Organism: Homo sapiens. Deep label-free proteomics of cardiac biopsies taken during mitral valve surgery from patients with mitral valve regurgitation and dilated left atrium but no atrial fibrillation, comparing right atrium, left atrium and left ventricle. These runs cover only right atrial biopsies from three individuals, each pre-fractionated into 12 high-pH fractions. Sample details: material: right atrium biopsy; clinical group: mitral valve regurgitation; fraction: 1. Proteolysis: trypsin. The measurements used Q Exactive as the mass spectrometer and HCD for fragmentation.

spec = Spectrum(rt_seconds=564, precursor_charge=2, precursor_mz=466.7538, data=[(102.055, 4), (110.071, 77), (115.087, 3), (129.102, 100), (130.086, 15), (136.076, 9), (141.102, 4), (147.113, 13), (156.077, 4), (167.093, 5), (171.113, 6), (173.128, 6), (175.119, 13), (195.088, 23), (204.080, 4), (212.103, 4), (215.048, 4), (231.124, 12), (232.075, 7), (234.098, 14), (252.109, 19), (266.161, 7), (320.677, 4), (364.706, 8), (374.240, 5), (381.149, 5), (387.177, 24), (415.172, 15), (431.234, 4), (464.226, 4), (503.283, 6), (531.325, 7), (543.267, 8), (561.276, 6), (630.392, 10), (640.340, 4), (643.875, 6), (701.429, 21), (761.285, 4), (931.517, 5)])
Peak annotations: 102.055 imm E; 175.119 y1; 204.080 a2; 232.075 b2; 431.234 y7^2; 531.325 y4; 630.392 y5; 701.429 y6
Proposed sequence: AC[Carbamidomethyl]AVEVKR, strong
Chemical formula: C38H69N13O12S; Monoisotopic mass: 931.4909 Da; Precursor mass error: +2.3 ppm; Explained intensity: 14%; Cleavages seen: 5 of 7; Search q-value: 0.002; Protein match: Negative elongation factor B (NELFB, Q8WX92); Species: Homo sapiens; Order not fixed by the main ion series: E5-K7
Apparently also in the isolation window: HGGYKPTDKHKTDLNHENLK, charge 5, m/z 467.24; its peaks: 147.113 y1; 195.088 b2; 252.109 b3; 374.240 y3; 415.172 b4; 503.283 y4; 543.267 b5; 640.340 y5